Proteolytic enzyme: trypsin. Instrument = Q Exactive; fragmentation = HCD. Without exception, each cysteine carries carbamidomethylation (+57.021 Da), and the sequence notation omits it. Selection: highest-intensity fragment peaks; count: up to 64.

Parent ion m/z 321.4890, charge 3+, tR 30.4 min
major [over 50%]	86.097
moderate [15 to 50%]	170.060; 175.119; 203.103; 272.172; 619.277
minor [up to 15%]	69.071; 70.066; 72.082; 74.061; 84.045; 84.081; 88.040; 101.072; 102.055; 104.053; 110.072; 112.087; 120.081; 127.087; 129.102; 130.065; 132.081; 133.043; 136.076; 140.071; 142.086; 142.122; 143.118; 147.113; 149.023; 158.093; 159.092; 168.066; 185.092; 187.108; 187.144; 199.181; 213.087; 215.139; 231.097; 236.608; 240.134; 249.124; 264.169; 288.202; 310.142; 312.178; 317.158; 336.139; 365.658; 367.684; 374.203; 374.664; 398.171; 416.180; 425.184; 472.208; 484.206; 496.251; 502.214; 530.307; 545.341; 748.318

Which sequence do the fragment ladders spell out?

The precursor m/z of 321.4890 at charge 3+ translates to a neutral mass of 961.445 Da.

Take water plus a proton (19.018) as the start and read the y series from the C-terminus:
y1 175.119: +156.101 = R
y2 312.178: +137.059 = H
y3 472.208: +160.030 = C(+57.02)
y4 619.277: +147.069 = F
y5 748.318: +129.041 = E
From the final y ion to the whole peptide (MH+): 214.13 = a gap consistent with L/I + T

Combined: <gap 214.13>EFCHR. These steps give only the mass of each gap.

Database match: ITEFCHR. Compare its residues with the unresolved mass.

- IT: calculated 214.132, observed 214.13
Total: 961.444 Da calculated, 961.445 Da from the precursor.

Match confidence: 0.99
Interpreted peaks: imm(L/I) 86.097 | y(4) 619.277 | int(TE-28) 203.103 | y(1) 175.119 | y(5)-18(2+) 365.658 | y(3) 472.208 | int(TE) 231.097 | imm(F) 120.081 | y(4)(2+) 310.142 | y(6)(2+) 425.184 | imm(T) 74.061 | y(2) 312.178 | imm(H) 110.072 | imm(E-18) 84.045 | imm(E) 102.055 | y(5) 748.318 | imm(R-17) 112.087 | a(2) 187.144 | imm(C(cam)) 133.043 | y(6)-18(2+) 416.180 | y(5)(2+) 374.664 | int(TE-18) 213.087 | y(1)-17 158.093 | y(3)(2+) 236.608 | b(2) 215.139